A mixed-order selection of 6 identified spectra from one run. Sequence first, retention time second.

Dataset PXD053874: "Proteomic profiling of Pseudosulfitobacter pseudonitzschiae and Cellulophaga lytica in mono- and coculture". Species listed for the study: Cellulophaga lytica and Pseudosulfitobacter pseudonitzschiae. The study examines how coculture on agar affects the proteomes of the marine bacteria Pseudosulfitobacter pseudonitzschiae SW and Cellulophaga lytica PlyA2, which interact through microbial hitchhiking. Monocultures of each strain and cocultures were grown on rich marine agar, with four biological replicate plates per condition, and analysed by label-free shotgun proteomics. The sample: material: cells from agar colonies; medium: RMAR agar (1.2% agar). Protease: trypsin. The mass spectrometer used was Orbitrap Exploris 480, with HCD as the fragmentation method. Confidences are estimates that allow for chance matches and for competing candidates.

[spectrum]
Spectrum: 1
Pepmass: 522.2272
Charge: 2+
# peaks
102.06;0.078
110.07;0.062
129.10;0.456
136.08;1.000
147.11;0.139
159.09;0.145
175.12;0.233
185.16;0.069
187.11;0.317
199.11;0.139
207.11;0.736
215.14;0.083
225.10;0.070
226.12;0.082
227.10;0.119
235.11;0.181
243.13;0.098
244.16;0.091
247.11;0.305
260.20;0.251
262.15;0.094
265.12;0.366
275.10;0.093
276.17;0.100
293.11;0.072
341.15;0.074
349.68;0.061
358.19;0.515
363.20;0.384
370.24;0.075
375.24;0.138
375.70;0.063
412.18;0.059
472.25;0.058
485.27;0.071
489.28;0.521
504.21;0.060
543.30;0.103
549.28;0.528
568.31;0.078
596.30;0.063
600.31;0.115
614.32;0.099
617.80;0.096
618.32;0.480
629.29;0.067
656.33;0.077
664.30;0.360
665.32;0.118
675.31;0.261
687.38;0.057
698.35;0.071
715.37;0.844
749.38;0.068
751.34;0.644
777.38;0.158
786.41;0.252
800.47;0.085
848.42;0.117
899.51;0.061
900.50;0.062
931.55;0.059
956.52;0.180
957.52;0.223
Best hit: EYSDWSTR [99%]
What each peak is:
175.12 → y1
276.17 → y2
363.20 → y3
549.28 → y4
664.30 → y5
751.34 → y6
293.11 → b2
275.10 → b2-18
102.06 → a1
265.12 → a2
136.08 → Imm-Y
159.09 → Imm-W
Probably co-isolated: AYEDKGLAPENLSR (3+, m/z 521.60): b2 235.11, y2 262.15, y4 489.28, y5 618.32, y6 715.37, b7 777.38, y7 786.41, b8 848.42, y9 956.52
Recorded at 18.8 min

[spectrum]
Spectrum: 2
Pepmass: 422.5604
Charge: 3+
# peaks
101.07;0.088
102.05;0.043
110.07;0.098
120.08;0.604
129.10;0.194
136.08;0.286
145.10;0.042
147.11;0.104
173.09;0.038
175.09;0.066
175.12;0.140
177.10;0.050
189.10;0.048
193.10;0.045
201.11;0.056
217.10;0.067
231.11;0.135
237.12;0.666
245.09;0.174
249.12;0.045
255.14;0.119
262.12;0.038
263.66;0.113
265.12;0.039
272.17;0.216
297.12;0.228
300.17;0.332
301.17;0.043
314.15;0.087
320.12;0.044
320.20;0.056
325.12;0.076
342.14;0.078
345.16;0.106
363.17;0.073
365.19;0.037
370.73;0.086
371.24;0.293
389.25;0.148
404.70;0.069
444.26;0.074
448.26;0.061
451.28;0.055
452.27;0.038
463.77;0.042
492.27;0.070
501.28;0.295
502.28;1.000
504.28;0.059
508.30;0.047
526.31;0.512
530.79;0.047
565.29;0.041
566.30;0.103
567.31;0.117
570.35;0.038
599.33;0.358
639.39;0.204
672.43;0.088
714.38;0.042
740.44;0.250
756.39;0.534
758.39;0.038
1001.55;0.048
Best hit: TYGGFTIHTLR [99%]
What each peak is:
175.12 → y1
389.25 → y3
526.31 → y4
263.66 → y4^2
639.39 → y5
320.20 → y5^2
740.44 → y6
370.73 → y6^2
444.26 → y7^2
1001.55 → y9
501.28 → y9^2
265.12 → b2
371.24 → y3-18
508.30 → y4-18
255.14 → y4-17^2
463.77 → y8-18^2
492.27 → y9-18^2
237.12 → a2
231.11 → int(FT-18)
249.12 → int(FT)
262.12 → int(GGF)
363.17 → int(GGFT)
110.07 → Imm-H
120.08 → Imm-F
136.08 → Imm-Y
Recorded at 26.4 min

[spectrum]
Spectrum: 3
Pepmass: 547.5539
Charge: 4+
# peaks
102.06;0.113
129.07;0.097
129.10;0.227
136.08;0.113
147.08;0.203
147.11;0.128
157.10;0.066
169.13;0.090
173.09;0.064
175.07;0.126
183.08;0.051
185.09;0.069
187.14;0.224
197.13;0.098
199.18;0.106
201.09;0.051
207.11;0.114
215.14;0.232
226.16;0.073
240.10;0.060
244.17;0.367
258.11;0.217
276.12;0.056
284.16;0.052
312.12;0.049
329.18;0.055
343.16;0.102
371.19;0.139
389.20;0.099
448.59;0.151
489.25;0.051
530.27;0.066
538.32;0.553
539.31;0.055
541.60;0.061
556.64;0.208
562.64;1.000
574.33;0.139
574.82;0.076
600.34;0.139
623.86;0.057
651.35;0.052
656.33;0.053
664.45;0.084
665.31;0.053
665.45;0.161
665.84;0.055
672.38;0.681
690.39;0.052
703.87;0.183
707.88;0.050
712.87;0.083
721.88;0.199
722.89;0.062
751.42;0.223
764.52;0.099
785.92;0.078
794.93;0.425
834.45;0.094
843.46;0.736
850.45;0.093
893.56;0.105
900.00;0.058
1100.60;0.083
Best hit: SSTIIPSGTPVHRPNGQTLPK [99%]
What each peak is:
147.11 → y1
244.17 → y2
574.33 → y10^2
623.86 → y11^2
672.38 → y12^2
448.59 → y12^3
751.42 → y14^2
794.93 → y15^2
843.46 → y16^2
562.64 → y16^3
900.00 → y17^2
600.34 → y17^3
175.07 → b2
276.12 → b3
389.20 → b4
129.10 → y1-18
226.16 → y2-18
785.92 → y15-18^2
834.45 → y16-18^2
258.11 → b3-18
371.19 → b4-18
147.08 → a2
157.10 → int(PS-28)
169.13 → int(PV-28)
185.09 → int(PS)
187.14 → int(TI-28)
197.13 → int(PV)
215.14 → int(TI)
343.16 → int(PSGT)
Recorded at 19.1 min

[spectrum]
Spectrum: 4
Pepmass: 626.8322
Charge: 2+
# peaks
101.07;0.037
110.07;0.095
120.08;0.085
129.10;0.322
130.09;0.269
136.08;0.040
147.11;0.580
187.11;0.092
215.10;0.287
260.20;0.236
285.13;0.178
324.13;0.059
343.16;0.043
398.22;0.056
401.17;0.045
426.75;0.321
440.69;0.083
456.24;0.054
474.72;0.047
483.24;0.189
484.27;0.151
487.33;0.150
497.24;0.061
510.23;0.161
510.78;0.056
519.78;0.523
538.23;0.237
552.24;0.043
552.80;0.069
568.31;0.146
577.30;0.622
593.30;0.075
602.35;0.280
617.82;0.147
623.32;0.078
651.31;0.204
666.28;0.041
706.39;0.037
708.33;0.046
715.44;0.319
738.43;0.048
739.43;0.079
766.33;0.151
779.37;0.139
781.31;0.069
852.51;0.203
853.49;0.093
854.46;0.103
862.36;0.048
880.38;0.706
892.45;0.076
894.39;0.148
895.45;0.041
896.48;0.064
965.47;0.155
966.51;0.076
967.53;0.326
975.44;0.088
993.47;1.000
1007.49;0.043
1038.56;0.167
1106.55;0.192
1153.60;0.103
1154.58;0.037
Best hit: VDADHIDNLIK [99%]
What each peak is:
147.11 → y1
260.20 → y2
487.33 → y4
602.35 → y5
715.44 → y6
426.75 → y7^2
967.53 → y8
484.27 → y8^2
1038.56 → y9
519.78 → y9^2
1153.60 → y10
577.30 → y10^2
215.10 → b2
401.17 → b4
538.23 → b5
651.31 → b6
766.33 → b7
880.38 → b8
440.69 → b8^2
993.47 → b9
497.24 → b9^2
1106.55 → b10
129.10 → y1-18
130.09 → y1-17
510.78 → y9-18^2
862.36 → b8-18
187.11 → a2
510.23 → a5
623.32 → a6
965.47 → a9
617.82 → prec-18^2
324.13 → int(ADH)
343.16 → int(IDN)
456.24 → int(IDNL)
110.07 → Imm-H
Recorded at 24.6 min

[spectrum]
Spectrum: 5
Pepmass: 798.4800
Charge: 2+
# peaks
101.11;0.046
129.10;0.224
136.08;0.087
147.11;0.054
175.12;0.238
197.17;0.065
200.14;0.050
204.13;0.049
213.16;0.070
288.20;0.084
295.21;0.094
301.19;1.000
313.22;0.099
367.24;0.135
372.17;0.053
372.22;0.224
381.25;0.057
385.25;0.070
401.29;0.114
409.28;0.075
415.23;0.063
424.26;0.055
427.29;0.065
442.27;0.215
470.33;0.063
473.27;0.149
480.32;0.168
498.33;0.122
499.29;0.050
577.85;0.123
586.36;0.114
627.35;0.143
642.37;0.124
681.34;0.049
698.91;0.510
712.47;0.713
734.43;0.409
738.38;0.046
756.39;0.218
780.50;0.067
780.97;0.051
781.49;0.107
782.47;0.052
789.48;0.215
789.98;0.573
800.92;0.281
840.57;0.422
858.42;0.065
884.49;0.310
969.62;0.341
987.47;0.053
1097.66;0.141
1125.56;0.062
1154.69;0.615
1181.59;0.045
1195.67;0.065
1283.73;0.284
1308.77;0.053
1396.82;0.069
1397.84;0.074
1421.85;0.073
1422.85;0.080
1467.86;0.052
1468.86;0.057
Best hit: KALEGQEKPTIILR [99%]
What each peak is:
175.12 → y1
288.20 → y2
401.29 → y3
712.47 → y6
840.57 → y7
969.62 → y8
1097.66 → y9
1154.69 → y10
577.85 → y10^2
1283.73 → y11
642.37 → y11^2
1396.82 → y12
698.91 → y12^2
1467.86 → y13
734.43 → y13^2
200.14 → b2
313.22 → b3
442.27 → b4
499.29 → b5
627.35 → b6
756.39 → b7
884.49 → b8
1195.67 → b11
1421.85 → b13
295.21 → b3-18
424.26 → b4-18
738.38 → b7-18
101.11 → a1
789.48 → prec-18^2
1422.85 → b13 13C
1468.86 → y13 13C
Recorded at 18.2 min

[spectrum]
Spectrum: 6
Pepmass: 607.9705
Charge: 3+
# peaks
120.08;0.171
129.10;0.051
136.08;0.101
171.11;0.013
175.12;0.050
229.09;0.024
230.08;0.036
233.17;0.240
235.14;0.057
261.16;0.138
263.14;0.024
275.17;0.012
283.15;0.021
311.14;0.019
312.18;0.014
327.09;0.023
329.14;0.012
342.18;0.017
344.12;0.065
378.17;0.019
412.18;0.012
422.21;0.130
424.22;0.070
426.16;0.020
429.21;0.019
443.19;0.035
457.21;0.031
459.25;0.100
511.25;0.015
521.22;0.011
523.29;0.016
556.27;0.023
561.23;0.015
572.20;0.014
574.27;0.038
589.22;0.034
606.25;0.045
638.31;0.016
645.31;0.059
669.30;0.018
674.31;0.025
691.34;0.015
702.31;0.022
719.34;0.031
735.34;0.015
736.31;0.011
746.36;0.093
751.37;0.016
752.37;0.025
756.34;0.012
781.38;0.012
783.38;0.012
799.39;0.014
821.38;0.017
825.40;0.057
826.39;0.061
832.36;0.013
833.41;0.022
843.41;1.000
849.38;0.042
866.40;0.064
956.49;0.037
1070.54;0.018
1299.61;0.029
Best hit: LFYVDNNIPTADFHR [99%]
What each peak is:
175.12 → y1
312.18 → y2
459.25 → y3
574.27 → y4
645.31 → y5
746.36 → y6
843.41 → y7
422.21 → y7^2
956.49 → y8
1070.54 → y9
1299.61 → y11
781.38 → y13^2
261.16 → b2
424.22 → b3
523.29 → b4
638.31 → b5
752.37 → b6
866.40 → b7
556.27 → y4-18
825.40 → y7-18
826.39 → y7-17
691.34 → y12-17^2
735.34 → b6-17
849.38 → b7-17
233.17 → a2
229.09 → int(NN)
230.08 → int(DN)
235.14 → int(YV-28)
263.14 → int(YV)
283.15 → int(FY-28)
311.14 → int(FY)
329.14 → int(VDN)
342.18 → int(NNI)
344.12 → int(DNN)
378.17 → int(YVD)
443.19 → int(VDNN)
457.21 → int(DNNI)
120.08 → Imm-F
136.08 → Imm-Y
Recorded at 31.6 min